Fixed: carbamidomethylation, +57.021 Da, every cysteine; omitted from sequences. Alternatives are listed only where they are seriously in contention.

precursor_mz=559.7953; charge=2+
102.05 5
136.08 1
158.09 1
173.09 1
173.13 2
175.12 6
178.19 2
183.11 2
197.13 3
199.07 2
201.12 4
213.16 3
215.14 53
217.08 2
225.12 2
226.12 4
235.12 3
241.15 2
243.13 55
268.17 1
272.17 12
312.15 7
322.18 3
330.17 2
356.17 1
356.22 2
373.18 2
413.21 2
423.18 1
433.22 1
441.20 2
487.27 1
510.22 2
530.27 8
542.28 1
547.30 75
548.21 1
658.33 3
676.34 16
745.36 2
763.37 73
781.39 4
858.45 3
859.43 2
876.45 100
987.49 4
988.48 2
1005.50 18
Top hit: LELSEPQFR
Estimated probability: 99%
Other contenders: none in contention
Modified residues: none | Elemental formula: C50H79N13O16 | Precursor error: -0.6 ppm | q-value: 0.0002 | Neutral mass: 1117.576 Da | Stretches of unproven order: P6-Q7
Explained peaks: 102.05 = immonium E, 158.09 = y1-NH3, 173.13 = internal LS-CO, 175.12 = y1, 183.11 = internal LS-H2O, 199.07 = internal SE-H2O, 201.12 = internal LS, 215.14 = a2, 217.08 = internal SE, 225.12 = b2-H2O, 226.12 = internal PQ, 243.13 = b2, 312.15 = internal ELS-H2O, 322.18 = y2, 330.17 = internal ELS, 356.22 = b3, 373.18 = y6-H2O(2+), 433.22 = y3-NH3, 530.27 = y4-NH3, 547.30 = y4, 658.33 = y5-H2O, 676.34 = y5, 745.36 = y6-H2O, 763.37 = y6, 858.45 = y7-H2O, 859.43 = y7-NH3, 876.45 = y7, 987.49 = y8-H2O, 988.48 = y8-NH3, 1005.50 = y8

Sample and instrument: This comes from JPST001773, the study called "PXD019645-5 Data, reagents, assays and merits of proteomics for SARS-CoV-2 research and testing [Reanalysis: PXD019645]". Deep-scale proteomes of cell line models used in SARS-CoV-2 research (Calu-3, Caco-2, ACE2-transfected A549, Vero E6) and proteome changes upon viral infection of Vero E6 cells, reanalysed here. Proteins were digested with trypsin. The mass spectrometer was Orbitrap Fusion Lumos.